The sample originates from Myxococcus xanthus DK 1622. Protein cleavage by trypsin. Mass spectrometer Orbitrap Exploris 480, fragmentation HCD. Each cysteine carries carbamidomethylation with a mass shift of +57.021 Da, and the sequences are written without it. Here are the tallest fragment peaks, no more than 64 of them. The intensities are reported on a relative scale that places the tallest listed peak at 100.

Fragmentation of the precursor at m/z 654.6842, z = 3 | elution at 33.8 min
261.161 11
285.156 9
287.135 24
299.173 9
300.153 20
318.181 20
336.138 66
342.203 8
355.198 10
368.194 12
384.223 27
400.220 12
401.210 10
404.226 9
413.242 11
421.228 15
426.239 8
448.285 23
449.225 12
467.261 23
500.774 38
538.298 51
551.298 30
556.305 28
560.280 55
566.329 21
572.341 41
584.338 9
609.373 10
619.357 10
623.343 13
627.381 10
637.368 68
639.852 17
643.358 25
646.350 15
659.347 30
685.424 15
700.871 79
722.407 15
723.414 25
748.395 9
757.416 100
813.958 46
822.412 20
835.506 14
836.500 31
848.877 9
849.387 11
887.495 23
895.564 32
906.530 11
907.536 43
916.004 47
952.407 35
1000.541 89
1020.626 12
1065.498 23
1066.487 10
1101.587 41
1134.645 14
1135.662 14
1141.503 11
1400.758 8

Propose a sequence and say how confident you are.
MGFLLDAITPEKLETQR
P(correct): 99%

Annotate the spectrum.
{"int(LDA)": 300.153, "int(GFL)": 318.181, "b3": 336.138, "int(LLD)": 342.203, "int(PEK)": 355.198, "y3": 404.226, "int(LLDA)": 413.242, "a4": 421.228, "b4": 449.225, "y8²⁺": 500.774, "y9²⁺": 551.298, "y11²⁺": 643.358, "y5": 646.350, "y12²⁺": 700.871, "y13²⁺": 757.416, "y14²⁺": 813.958, "y15²⁺": 887.495, "y16²⁺": 916.004, "y8": 1000.541, "y9": 1101.587, "y12": 1400.758}
Likely interfering peptide: TANLAIVFTDIK (2+), giving b3 287.135, b4 400.220, b6 584.338, y5 623.343, y6 722.407, y8 906.530